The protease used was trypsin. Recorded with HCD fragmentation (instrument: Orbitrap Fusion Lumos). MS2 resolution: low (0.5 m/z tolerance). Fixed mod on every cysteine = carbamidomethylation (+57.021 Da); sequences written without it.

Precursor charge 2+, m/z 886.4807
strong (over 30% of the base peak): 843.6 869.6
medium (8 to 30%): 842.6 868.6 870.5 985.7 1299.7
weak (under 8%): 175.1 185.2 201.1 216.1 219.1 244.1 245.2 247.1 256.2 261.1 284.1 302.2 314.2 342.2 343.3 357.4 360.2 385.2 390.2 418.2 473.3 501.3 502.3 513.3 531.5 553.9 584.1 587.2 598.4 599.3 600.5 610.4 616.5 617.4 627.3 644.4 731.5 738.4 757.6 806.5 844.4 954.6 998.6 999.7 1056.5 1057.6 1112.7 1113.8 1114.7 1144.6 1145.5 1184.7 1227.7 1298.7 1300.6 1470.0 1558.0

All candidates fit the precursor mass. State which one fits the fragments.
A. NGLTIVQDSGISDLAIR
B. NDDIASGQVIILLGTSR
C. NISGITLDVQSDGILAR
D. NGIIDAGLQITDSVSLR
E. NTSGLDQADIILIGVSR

NTSGLDQADIILIGVSR (E).

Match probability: 99%
Assigned peaks:
1299.7  y(12)
985.7  y(9)
1056.5  y(10)
360.2  b(4)
998.6  b(10)-NH3
1300.6  y(12) isotope
216.1  b(2)
1184.7  y(11)
418.2  y(4)
644.4  y(6)
999.7  b(10)-NH3 isotope
342.2  b(4)-H2O
175.1  y(1)
627.3  y(6)-NH3
1470.0  y(14)
531.5  y(5)
1057.6  y(10) isotope
513.3  y(5)-H2O
757.6  y(7)
244.1  y(2)-H2O
473.3  b(5)